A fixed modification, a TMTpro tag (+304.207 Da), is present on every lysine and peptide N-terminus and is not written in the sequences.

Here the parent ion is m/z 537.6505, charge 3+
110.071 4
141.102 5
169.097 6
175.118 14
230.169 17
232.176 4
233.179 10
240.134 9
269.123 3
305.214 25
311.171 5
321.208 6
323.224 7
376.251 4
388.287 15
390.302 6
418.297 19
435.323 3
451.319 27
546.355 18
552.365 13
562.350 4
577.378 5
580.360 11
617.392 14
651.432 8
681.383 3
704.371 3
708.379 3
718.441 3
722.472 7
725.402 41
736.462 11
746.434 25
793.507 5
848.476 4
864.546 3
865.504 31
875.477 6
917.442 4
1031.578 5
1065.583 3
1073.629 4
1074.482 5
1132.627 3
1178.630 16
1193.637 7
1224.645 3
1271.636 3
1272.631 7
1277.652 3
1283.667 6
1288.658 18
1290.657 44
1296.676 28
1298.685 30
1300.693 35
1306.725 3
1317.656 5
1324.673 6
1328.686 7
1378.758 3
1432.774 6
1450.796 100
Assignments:
  305.214 whole tag
  390.302 a1
  418.297 b1
  451.319 y1
  546.355 b2
  562.350 y2-18
  580.360 y2
  617.392 b3
  718.441 a4
  736.462 y3
  746.434 b4
  848.476 y4-17
  865.504 y4
  875.477 b5
  1031.578 b6
  1065.583 y6
  1193.637 y7
Top candidate: LQAEEREK - firm, 99%
Modifications: only the fixed ones
Chemical formula: C57[13C]14H121N15[15N]4O22
Calculated mass: 1609.9285 Da
Precursor mass error: +0.7 ppm
Matched intensity: 29%
Bonds covered: 7 of 7
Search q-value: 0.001
Protein: Cingulin (Cgn, P59242)
Position in protein: 1049-1056
Precursor neutral mass: 1609.930 Da

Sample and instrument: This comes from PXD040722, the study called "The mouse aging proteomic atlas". Sample organism: Mus musculus. Experimental condition: strain: C57BL/6J; genotype: wild type; mixed in run: ages 6, 15, 24 and 30 months. Proteins were proteolysed with trypsin. Instrument of acquisition: Orbitrap Fusion Lumos.